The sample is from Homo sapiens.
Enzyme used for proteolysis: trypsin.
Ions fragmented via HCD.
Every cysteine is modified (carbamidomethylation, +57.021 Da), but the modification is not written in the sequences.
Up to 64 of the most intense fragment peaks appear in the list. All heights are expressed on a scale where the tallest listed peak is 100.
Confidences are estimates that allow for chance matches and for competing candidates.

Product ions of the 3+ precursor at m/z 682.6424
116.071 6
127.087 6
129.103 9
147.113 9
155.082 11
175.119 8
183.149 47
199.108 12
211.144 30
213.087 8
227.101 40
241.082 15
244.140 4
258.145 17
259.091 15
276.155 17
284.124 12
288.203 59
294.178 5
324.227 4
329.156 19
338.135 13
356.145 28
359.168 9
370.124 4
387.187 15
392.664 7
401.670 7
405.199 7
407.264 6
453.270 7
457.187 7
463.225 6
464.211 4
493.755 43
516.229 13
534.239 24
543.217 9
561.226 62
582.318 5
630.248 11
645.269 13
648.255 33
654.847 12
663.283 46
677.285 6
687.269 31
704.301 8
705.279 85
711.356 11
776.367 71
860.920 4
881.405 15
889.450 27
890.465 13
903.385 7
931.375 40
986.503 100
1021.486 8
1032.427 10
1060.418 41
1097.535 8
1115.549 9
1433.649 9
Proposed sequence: SRDSN[Deamidated]SGPEEPLLEEEEK
Match confidence: 99%
Other contenders: none found
Formula: C83H132N22O38
Monoisotopic mass: 2044.9073 Da
Source protein: Reticulon-2 (RTN2, O75298)
Protein positions: 224-241
Species: Homo sapiens
Observed mass: 2044.905 Da
Order not fixed by the main ion series: S1-R2, S4-N5
Interpreted peaks:
int(GP-CO) 127.087
y1-H2O+ 129.103
y1+ 147.113
int(GP) 155.082
int(PL-CO) 183.149
int(PE-CO) 199.108
int(PL) 211.144
int(PE) 227.101
int(EE-H2O) 241.082
b2+ 244.140
y2-H2O+ 258.145
int(EE) 259.091
y2+ 276.155
int(GPE) 284.124
int(PLL) 324.227
int(PEE-H2O) 338.135
int(PEE) 356.145
b3+ 359.168
y3-H2O+ 387.187
b8-H2O++ 392.664
b8++ 401.670
y3+ 405.199
int(EPLL) 453.270
b9-H2O++ 457.187
y8++ 493.755
y4-H2O+ 516.229
y4+ 534.239
b5-H2O+ 543.217
b5+ 561.226
b6-H2O+ 630.248
y5-H2O+ 645.269
b6+ 648.255
y5+ 663.283
a7+ 677.285
b7-H2O+ 687.269
b7+ 705.279
int(PLLEEE) 711.356
y6+ 776.367
y7+ 889.450
a9+ 903.385
b9+ 931.375
y8+ 986.503
a10+ 1032.427
b10+ 1060.418
y9-H2O+ 1097.535
y9+ 1115.549